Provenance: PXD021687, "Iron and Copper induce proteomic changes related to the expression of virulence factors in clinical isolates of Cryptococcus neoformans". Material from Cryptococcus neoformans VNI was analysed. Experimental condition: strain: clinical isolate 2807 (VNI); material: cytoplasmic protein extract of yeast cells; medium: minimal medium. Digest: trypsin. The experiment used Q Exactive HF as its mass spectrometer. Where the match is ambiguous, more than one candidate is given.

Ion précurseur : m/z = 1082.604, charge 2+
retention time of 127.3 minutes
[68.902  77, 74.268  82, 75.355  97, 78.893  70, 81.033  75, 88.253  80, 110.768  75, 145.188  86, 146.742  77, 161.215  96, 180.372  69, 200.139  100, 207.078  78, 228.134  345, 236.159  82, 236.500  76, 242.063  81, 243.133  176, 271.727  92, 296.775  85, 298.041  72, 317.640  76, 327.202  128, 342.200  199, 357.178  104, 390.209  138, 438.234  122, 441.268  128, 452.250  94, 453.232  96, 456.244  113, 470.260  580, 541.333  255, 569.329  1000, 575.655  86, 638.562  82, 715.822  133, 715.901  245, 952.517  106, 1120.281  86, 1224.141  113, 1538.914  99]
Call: LEVQVPVTGPIQTLEGLSGAR
How sure: probable, 90%
Calculated monoisotopic mass: 2163.1899 Da | Bond coverage: 5 of 20 | Precursor neutral mass: 2163.193 Da
Assigned peaks: 243.133 b2, 327.202 internal VQV, 342.200 b3, 357.178 internal EVQ, 390.209 y4, 452.250 b4-H2O, 453.232 b4-NH3, 456.244 internal EVQV, 470.260 b4, 541.333 a5, 569.329 b5